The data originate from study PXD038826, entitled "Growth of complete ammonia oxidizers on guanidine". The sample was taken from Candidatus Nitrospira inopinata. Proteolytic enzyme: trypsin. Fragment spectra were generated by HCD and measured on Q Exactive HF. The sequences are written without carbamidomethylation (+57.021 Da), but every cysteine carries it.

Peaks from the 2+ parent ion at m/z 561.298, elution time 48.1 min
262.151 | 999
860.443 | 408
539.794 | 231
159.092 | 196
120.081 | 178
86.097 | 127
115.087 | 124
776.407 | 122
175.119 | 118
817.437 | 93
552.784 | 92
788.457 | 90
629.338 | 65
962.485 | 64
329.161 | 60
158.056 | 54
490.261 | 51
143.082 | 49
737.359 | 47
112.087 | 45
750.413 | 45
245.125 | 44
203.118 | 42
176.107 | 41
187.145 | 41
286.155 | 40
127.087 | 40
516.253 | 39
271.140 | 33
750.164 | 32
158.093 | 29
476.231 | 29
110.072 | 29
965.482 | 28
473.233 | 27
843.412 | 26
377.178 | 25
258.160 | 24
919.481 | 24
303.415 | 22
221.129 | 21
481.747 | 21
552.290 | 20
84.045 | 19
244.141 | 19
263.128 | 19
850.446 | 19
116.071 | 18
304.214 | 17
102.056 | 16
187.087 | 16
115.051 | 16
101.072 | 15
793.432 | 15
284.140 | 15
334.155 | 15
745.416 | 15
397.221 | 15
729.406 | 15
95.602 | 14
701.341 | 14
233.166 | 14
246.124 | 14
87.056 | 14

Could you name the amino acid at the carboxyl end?
R, arginine.

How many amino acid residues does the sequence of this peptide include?
Residues: 8.

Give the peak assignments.
m/z 175.119: y1 +R
m/z 262.151: y2 +S
m/z 377.178: y3 +D
m/z 793.432: y6 +FIR
m/z 397.221: y6++
m/z 490.261: y7++ +W
m/z 143.082: b1 +(carb)-V
m/z 329.161: b2 +W
m/z 476.231: b3 +F
m/z 745.416: b5 +IR
m/z 860.443: b6 +D
m/z 158.093: y1-NH3
m/z 244.141: y2-H2O
m/z 245.125: y2-NH3
m/z 516.253: y4-NH3
m/z 629.338: y5-NH3
m/z 776.407: y6-NH3
m/z 962.485: y7-NH3
m/z 481.747: y7-NH3++
m/z 843.412: b6-NH3
m/z 115.087: a1
m/z 552.290: prec-H2O++
m/z 552.784: prec-NH3++
m/z 334.155: int(WF)
m/z 86.097: imm(L/I)
m/z 112.087: imm(R-NH3)
m/z 120.081: imm(F)
m/z 159.092: imm(W)

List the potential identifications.
- (carb)-VWFIRDSR, 90%

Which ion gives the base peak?
m/z 262.151, ion y2, the last 2 residues (SR), charge 1+.

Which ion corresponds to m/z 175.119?
For m/z 175.119, the assignment is y1: the last residue (R), charge 1+.

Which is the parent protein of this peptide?
Copper amine oxidase catalytic domain-containing protein (NITINOP_2912, A0A0S4KTX0), residues 222 to 229.